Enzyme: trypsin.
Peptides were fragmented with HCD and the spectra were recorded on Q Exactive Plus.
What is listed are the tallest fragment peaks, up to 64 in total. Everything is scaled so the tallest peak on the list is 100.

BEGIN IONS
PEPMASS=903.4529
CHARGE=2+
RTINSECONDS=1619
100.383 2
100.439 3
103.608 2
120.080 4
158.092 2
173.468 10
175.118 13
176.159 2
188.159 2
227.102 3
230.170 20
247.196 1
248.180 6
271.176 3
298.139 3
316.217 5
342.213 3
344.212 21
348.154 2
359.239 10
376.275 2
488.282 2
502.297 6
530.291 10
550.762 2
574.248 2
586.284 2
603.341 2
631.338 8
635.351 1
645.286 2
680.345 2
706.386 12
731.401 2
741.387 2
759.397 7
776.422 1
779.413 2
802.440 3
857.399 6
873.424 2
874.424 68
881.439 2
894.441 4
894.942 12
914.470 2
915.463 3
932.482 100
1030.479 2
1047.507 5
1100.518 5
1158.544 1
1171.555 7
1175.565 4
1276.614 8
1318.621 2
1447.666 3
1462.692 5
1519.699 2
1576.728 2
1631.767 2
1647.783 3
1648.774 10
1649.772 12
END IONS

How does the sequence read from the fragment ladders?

The precursor m/z of 903.4529 at charge 2+ translates to a neutral mass of 1804.891 Da.

Series: y; read from: C-terminus; start: water plus a proton (19.018):
y1 175.118: +156.100 = R
y3 359.239: +184.121 = a gap that may be A + L/I (this step gives no order)
y4 488.282: +129.043 = E
y5 635.351: +147.069 = F
y6 706.386: +71.035 = A
y8 932.482: +226.096 = a gap that may be E + P (this step gives no order)
y9 1047.507: +115.025 = D
y10 1175.565: +128.058 = Q
y11 1276.614: +101.049 = T
y12 1462.692: +186.078 = W
Difference between MH+ and the last y ion: 343.21 = N with the terminal +229.16

The b ions, taken from the N-terminus, build up from a proton (1.007):
b1 344.212: +343.205 = N with the terminal +229.16
b2 530.291: +186.079 = W
b3 631.338: +101.047 = T
b4 759.397: +128.059 = Q
b5 874.424: +115.027 = D
b7 1100.518: +226.094 = a gap that may be E + P (this step gives no order)
b8 1171.555: +71.037 = A
b9 1318.621: +147.066 = F
b10 1447.666: +129.045 = E
Remainder from the last b ion to MH+ minus water: 340.22 = a stretch of undetermined residues

Sequence with mass gaps: [+229.1629]-NWTQD<gap 226.094>AFE<gap 184.121>R.

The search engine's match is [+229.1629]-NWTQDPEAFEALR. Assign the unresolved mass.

226.094 Da is PE, whose residues add up to 226.095.
184.121 Da is AL, whose residues add up to 184.121.
Whole peptide: calculated 1804.895 Da, measured 1804.891.

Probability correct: 0.99
Fragment assignments: immonium F = 120.080 | y1-NH3+ = 158.092 | y1+ = 175.118 | int(PE) = 227.102 | whole tag = 230.170 | y2-NH3+ = 271.176 | int(PEA) = 298.139 | a1+ = 316.217 | y3-NH3+ = 342.213 | b1+ = 344.212 | int(EAF) = 348.154 | y3+ = 359.239 | y4+ = 488.282 | a2+ = 502.297 | b2+ = 530.291 | int(PEAFE) = 574.248 | a3+ = 603.341 | b3+ = 631.338 | y5+ = 635.351 | int(PEAFEA) = 645.286 | y6+ = 706.386 | a4+ = 731.401 | b4-H2O+ = 741.387 | b4+ = 759.397 | b5-NH3+ = 857.399 | b5+ = 874.424 | p-H2O++ = 894.441 | p-NH3++ = 894.942 | y8-H2O+ = 914.470 | y8-NH3+ = 915.463 | y8+ = 932.482 | y9-NH3+ = 1030.479 | y9+ = 1047.507 | b7+ = 1100.518 | y10-NH3+ = 1158.544 | b8+ = 1171.555 | y10+ = 1175.565 | y11+ = 1276.614 | b9+ = 1318.621 | b10+ = 1447.666 | y12+ = 1462.692